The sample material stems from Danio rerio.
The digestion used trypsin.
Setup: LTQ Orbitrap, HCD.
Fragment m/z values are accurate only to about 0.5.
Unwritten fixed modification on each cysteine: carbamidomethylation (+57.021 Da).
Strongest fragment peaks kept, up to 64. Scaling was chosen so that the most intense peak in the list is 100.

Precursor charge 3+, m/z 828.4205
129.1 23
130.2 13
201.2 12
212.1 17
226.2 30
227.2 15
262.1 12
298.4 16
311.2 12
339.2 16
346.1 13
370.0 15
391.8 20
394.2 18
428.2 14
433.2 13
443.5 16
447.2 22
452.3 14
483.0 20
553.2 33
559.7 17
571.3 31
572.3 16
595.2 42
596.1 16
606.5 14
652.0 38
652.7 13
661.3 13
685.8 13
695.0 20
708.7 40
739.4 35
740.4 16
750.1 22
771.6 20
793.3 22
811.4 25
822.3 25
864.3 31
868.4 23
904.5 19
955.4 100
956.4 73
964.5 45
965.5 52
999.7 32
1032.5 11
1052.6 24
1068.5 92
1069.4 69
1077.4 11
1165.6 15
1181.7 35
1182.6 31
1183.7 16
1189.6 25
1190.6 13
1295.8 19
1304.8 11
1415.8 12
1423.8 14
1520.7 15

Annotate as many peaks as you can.
262.1 y2; 553.2 y5; 739.4 y6; 868.4 y7; 955.4 y8; 1068.5 y9; 1181.7 y10; 226.2 b2; 571.3 b5; 447.2 b8^2+; 964.5 b9; 483.0 b9^2+; 559.7 b11^2+; 1189.6 b12; 595.2 b12^2+; 652.0 b13^2+; 1415.8 b14; 708.7 b14^2+; 394.2 b4-NH3; 864.3 b17-H2O^2+; 740.4 y6 13C; 956.4 y8 13C; 1069.4 y9 13C; 1182.6 y10 13C; 1190.6 b12 13C

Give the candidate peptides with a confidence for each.
KPNACPPQAPGALIISEWSGFSR
Confidence: high
Runners-up: none

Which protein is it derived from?
Uncharacterized protein si:ch211-183d21.1 (si:ch211-183d21.1, A0AC58ISJ4), residues 583 to 605.